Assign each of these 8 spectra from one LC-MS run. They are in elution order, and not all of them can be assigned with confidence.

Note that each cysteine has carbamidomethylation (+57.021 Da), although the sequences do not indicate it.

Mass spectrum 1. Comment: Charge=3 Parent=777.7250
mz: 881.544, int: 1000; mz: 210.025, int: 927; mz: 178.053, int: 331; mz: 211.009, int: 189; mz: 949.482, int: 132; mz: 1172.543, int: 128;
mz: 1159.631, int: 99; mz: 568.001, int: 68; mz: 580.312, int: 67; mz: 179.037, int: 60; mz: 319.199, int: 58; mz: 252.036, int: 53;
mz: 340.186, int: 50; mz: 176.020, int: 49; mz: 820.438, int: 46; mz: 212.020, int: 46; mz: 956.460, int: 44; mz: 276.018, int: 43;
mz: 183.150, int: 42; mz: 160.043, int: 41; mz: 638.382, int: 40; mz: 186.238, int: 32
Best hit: VKAVNEEGESEPLETESAITAK 0.60
Observed mass: 2330.153 Da
Marked peaks:
319.199 → y3
820.438 → y8
949.482 → y9
1159.631 → y11
580.312 → y11^2+
956.460 → b9
1172.543 → b11

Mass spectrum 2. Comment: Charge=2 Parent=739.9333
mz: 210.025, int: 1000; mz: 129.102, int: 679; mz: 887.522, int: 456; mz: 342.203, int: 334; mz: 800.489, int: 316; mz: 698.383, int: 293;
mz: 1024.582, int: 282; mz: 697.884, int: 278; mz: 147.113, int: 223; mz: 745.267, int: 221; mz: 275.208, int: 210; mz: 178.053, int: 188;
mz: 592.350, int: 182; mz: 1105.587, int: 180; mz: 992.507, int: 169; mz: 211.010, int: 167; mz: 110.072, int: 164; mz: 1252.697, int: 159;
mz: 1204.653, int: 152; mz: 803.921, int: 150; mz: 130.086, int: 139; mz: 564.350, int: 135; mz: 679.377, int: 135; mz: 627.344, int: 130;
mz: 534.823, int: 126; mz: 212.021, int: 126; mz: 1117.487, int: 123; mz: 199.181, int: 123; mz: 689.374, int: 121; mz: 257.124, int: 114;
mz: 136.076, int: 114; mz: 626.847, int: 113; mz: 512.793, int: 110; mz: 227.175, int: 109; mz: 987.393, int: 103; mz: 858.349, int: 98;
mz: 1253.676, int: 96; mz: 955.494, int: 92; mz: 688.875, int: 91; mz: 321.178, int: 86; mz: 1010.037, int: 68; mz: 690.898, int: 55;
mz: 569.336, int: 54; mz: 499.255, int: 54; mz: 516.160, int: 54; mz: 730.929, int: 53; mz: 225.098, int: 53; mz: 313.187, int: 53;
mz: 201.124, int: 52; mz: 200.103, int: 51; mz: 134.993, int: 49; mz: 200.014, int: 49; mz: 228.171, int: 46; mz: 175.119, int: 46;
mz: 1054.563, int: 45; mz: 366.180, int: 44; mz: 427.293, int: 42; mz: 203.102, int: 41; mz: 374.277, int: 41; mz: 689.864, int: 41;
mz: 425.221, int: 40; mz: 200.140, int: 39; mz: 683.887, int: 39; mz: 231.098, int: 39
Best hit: IIDLHSPSEIVKK 0.99
Formula: C67H115N17O20; Protein match: Small ribosomal subunit protein uS10 (RpS20, P55828); Species: Drosophila melanogaster; Observed mass: 1477.852 Da; Residues the ladder does not order: P7-E9
Marked peaks:
147.113 → y1
275.208 → y2
374.277 → y3
800.489 → y7
887.522 → y8
1024.582 → y9
512.793 → y9^2+
569.336 → y10^2+
1252.697 → y11
626.847 → y11^2+
227.175 → b2
342.203 → b3
592.350 → b5
679.377 → b6
992.507 → b9
1105.587 → b10
1204.653 → b11
129.102 → y1-H2O
130.086 → y1-NH3
199.181 → a2
564.350 → a5
730.929 → precursor-H2O^2+
225.098 → internal HS
228.171 → internal VK
366.180 → internal DLH
110.072 → imm. H
627.344 → y11^2+ isotope

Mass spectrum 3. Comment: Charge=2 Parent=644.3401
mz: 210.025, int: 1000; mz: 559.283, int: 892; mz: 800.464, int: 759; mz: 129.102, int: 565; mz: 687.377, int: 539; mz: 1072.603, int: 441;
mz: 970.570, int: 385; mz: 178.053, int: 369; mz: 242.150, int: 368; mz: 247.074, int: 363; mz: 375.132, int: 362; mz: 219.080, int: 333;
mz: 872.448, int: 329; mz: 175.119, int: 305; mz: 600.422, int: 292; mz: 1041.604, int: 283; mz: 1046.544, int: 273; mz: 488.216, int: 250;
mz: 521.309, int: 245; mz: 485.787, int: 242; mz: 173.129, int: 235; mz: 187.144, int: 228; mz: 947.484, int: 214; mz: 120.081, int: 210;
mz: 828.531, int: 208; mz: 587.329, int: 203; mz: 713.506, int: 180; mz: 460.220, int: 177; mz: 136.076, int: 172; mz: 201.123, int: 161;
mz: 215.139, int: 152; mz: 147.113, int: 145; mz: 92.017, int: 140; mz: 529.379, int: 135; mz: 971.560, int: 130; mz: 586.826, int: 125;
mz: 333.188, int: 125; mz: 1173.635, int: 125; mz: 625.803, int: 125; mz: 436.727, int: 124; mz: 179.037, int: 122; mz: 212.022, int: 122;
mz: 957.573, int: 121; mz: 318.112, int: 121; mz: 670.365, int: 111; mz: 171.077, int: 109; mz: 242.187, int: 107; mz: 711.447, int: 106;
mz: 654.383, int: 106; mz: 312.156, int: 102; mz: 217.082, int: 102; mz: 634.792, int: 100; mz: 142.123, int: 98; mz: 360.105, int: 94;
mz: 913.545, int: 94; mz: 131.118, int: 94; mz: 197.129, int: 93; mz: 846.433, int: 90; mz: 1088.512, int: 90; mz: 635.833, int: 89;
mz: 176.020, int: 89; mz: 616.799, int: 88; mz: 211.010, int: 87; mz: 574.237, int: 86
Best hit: DMAGLLKPESAR 0.99
Formula: C54H94N16O18S; Observed mass: 1286.666 Da; Residues the ladder does not order: P8-E9, S10-A11
Marked peaks:
175.119 → y1
333.188 → y3
559.283 → y5
687.377 → y6
800.464 → y7
913.545 → y8
970.570 → y9
485.787 → y9^2+
1041.604 → y10
521.309 → y10^2+
586.826 → y11^2+
247.074 → b2
318.112 → b3
375.132 → b4
488.216 → b5
219.080 → a2
460.220 → a5
635.833 → precursor-NH3^2+
242.150 → internal AGL

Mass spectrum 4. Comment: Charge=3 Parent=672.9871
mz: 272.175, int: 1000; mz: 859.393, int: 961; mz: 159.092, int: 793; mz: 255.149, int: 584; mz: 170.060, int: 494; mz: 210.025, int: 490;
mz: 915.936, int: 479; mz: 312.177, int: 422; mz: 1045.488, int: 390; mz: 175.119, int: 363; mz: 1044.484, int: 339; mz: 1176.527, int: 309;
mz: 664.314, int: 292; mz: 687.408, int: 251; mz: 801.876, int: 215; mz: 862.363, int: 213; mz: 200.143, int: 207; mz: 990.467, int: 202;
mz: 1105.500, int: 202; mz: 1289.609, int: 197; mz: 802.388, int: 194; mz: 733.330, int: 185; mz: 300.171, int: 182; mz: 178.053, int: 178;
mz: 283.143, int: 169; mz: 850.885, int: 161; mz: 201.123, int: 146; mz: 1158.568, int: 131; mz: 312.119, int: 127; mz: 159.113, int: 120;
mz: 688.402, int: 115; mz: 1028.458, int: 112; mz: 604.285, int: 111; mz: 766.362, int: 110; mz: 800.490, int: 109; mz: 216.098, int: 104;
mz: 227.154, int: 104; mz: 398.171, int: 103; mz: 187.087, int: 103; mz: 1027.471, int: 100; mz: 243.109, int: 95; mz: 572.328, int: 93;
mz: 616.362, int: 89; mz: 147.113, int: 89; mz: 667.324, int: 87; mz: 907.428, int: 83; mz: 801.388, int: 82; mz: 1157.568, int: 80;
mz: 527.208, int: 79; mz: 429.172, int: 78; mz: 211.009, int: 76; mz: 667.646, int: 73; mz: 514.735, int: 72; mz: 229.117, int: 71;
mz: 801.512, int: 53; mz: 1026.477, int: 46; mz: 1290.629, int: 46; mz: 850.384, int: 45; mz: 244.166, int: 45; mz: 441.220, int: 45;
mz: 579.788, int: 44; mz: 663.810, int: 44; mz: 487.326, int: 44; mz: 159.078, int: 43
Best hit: WLDANQLADKEEYEHR 0.99
Formula: C88H129N25O30; Protein match: Heat shock 70 kDa protein cognate 4 (Hsc70-4, P11147); Species: Drosophila melanogaster; Observed mass: 2015.939 Da; Residues the ladder does not order: N5-Q6
Marked peaks:
175.119 → y1
312.177 → y2
441.220 → y3
604.285 → y4
733.330 → y5
862.363 → y6
990.467 → y7
1105.500 → y8
1176.527 → y9
1289.609 → y10
766.362 → y12^2+
801.876 → y13^2+
859.393 → y14^2+
915.936 → y15^2+
300.171 → b2
1027.471 → b9
850.384 → y14-H2O^2+
850.885 → y14-NH3^2+
907.428 → y15-NH3^2+
272.175 → a2
201.123 → internal LD-CO
229.117 → internal LD
243.109 → internal NQ
429.172 → internal DANQ
159.092 → imm. W

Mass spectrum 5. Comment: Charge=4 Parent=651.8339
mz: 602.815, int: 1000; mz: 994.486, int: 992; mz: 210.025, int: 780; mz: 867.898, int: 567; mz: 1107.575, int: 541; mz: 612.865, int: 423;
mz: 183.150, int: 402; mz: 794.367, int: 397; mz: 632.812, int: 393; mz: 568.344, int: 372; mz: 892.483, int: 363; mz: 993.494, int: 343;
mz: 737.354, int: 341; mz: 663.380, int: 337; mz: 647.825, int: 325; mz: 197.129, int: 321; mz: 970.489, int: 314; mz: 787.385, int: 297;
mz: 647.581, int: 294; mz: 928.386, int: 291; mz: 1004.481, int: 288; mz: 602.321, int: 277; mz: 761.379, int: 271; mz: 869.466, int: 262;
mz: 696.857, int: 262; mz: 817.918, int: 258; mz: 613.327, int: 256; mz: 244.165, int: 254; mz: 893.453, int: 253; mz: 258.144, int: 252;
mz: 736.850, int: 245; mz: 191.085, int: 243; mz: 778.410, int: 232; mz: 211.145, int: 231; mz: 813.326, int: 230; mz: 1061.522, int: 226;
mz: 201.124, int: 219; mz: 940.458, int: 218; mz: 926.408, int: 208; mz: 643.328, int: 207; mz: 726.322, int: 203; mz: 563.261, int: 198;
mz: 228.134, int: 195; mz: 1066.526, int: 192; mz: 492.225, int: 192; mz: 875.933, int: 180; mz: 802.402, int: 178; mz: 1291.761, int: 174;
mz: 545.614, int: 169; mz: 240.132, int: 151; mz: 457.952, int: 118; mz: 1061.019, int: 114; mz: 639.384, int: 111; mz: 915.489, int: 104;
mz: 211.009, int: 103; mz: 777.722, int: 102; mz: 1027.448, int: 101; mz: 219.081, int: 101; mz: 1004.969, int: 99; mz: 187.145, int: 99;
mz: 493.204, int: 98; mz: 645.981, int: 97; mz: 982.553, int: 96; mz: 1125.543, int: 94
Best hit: KVQQIEEDLEKSEERSTTAQQK 0.90
Formula: C107H182N32O43; Protein match: Tropomyosin-2 (Tm2, P09491); Species: Drosophila melanogaster; Observed mass: 2603.306 Da; Residues the ladder does not order: K1-Q4, E6-D8, S12-K22
Marked peaks:
632.812 → y11^2+
696.857 → y12^2+
761.379 → y13^2+
817.918 → y14^2+
545.614 → y14^3+
1004.481 → y17^2+
1061.019 → y18^2+
970.489 → b8
258.144 → y2-NH3
211.145 → b2-NH3
1066.526 → b9-NH3
647.581 → precursor-NH3^4+
1061.522 → y18^2+ isotope

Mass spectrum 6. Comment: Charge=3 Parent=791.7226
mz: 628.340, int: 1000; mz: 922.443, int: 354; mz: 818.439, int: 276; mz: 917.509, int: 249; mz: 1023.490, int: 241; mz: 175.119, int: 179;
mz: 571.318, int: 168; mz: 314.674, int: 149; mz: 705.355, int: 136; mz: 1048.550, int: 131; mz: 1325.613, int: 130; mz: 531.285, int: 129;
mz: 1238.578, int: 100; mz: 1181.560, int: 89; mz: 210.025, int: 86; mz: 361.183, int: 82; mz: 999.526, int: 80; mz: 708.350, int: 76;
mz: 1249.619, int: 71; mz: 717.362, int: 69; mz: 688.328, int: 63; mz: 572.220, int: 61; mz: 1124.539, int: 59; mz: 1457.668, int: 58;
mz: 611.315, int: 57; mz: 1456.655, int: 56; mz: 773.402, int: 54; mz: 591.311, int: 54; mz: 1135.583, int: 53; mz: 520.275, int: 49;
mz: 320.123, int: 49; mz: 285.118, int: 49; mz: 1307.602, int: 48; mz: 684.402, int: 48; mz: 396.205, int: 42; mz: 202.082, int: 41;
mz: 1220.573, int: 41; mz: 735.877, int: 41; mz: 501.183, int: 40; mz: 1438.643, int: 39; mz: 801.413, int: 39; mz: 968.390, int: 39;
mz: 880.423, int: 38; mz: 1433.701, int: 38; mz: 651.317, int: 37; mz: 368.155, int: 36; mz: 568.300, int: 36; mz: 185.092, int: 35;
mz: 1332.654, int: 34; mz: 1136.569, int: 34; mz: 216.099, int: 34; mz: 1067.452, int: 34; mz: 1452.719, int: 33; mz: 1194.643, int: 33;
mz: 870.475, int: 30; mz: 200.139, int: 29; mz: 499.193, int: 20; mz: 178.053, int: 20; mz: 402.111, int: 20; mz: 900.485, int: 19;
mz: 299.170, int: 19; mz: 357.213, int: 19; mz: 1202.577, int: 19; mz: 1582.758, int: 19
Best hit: KDLYANIVMSGGTTMYPGIADR 0.99
Formula: C103H165N27O33S2; Observed mass: 2372.146 Da; Residues the ladder does not order: K1-L3, G18-I19, A20-D21
Marked peaks:
175.119 → y1
361.183 → y3
531.285 → y5
628.340 → y6
314.674 → y6^2+
396.205 → y7^2+
922.443 → y8
1023.490 → y9
1124.539 → y10
1181.560 → y11
1238.578 → y12
1325.613 → y13
1456.655 → y14
357.213 → b3
520.275 → b4
591.311 → b5
705.355 → b6
818.439 → b7
917.509 → b8
1048.550 → b9
1135.583 → b10
1249.619 → b12
1582.758 → b15
611.315 → y6-NH3
1220.573 → y12-H2O
1307.602 → y13-H2O
1438.643 → y14-H2O
688.328 → b6-NH3
801.413 → b7-NH3
900.485 → b8-NH3
1332.654 → b13-H2O
1433.701 → b14-H2O
717.362 → b14-H2O^2+
202.082 → internal SGG
216.099 → internal GGT
299.170 → internal ANI
1457.668 → y14 isotope

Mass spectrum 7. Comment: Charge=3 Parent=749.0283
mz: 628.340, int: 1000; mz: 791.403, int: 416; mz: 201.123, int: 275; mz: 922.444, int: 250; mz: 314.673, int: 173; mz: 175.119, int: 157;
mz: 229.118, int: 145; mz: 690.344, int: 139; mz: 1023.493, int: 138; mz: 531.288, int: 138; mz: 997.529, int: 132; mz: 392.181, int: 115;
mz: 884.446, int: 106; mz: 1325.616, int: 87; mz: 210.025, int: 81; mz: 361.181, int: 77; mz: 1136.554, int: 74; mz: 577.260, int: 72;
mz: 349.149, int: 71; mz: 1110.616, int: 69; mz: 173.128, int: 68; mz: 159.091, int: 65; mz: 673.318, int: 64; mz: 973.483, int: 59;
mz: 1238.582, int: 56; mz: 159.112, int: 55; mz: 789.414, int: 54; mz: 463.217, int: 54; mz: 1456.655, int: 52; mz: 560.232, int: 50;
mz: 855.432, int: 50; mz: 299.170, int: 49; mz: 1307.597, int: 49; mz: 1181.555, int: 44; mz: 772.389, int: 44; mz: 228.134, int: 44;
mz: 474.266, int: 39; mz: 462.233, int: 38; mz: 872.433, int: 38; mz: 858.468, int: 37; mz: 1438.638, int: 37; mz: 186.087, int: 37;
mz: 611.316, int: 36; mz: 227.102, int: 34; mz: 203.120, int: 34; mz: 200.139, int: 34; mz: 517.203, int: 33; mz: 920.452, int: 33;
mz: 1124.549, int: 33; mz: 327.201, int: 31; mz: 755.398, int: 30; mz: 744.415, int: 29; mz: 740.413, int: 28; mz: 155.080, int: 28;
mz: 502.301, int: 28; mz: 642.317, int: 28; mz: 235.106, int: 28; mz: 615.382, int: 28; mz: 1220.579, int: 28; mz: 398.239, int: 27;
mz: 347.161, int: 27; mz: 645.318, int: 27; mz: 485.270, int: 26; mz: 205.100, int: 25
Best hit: DLYANIVMSGGTTMYPGIADR 0.99
Formula: C97H153N25O32S2; Observed mass: 2244.063 Da; Residues the ladder does not order: D1-L2, G11-T12, A19-D20
Marked peaks:
175.119 → y1
361.181 → y3
474.266 → y4
531.288 → y5
628.340 → y6
314.673 → y6^2+
791.403 → y7
922.444 → y8
1023.493 → y9
1181.555 → y11
1238.582 → y12
1325.616 → y13
1456.655 → y14
229.118 → b2
392.181 → b3
463.217 → b4
577.260 → b5
690.344 → b6
789.414 → b7
920.452 → b8
611.316 → y6-NH3
1220.579 → y12-H2O
1307.597 → y13-H2O
1438.638 → y14-H2O
560.232 → b5-NH3
673.318 → b6-NH3
772.389 → b7-NH3
201.123 → a2
155.080 → internal PG
186.087 → internal AN
200.139 → internal NI-CO
228.134 → internal NI
235.106 → internal YA
299.170 → internal ANI
327.201 → internal NIV
349.149 → internal YAN
398.239 → internal ANIV
462.233 → internal LYAN

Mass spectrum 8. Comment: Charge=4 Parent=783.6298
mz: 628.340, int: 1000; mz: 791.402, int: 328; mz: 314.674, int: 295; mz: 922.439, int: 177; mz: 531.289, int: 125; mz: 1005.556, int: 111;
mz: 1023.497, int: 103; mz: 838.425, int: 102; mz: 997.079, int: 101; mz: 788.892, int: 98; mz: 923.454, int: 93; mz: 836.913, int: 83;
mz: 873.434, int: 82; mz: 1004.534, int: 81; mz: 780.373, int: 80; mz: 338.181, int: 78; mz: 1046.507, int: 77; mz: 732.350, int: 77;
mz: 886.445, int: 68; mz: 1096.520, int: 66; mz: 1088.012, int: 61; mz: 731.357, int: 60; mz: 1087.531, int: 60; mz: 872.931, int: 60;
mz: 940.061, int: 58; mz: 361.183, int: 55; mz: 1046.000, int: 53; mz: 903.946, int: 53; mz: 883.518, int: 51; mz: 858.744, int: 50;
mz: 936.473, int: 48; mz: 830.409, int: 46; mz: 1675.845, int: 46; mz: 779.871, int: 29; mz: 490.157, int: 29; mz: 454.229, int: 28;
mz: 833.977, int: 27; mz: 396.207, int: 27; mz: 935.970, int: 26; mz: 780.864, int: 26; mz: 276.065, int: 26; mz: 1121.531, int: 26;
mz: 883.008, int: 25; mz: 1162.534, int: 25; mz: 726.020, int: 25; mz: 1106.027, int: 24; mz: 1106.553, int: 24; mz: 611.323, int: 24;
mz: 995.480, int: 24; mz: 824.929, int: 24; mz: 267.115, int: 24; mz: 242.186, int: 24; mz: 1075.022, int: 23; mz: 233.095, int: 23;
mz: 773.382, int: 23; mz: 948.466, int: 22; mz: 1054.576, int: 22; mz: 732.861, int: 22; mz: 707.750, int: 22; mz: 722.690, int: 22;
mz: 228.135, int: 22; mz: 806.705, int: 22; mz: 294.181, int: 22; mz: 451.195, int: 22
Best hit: CDVDIRKDLYANIVMSGGTTMYPGIADR 0.90
Formula: C133H215N37O44S3; Observed mass: 3130.490 Da; Residues the ladder does not order: C1-D2, V3-D4, I5-N12, S16-T19, G24-I25, A26-R28
Marked peaks:
361.183 → y3
531.289 → y5
628.340 → y6
314.674 → y6^2+
791.402 → y7
396.207 → y7^2+
922.439 → y8
1023.497 → y9
276.065 → b2
490.157 → b4
732.350 → b12^2+
788.892 → b13^2+
1675.845 → b14
838.425 → b14^2+
903.946 → b15^2+
780.373 → b13-NH3^2+
995.480 → b18-H2O^2+
1046.000 → b19-H2O^2+
1096.520 → b20-H2O^2+
1162.534 → b21-NH3^2+
228.135 → internal NI
233.095 → internal TM
454.229 → internal PGIAD
1046.507 → b19-H2O^2+ isotope

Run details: Species: Drosophila melanogaster. enzyme=trypsin. Measurements were performed with Q Exactive as the instrument.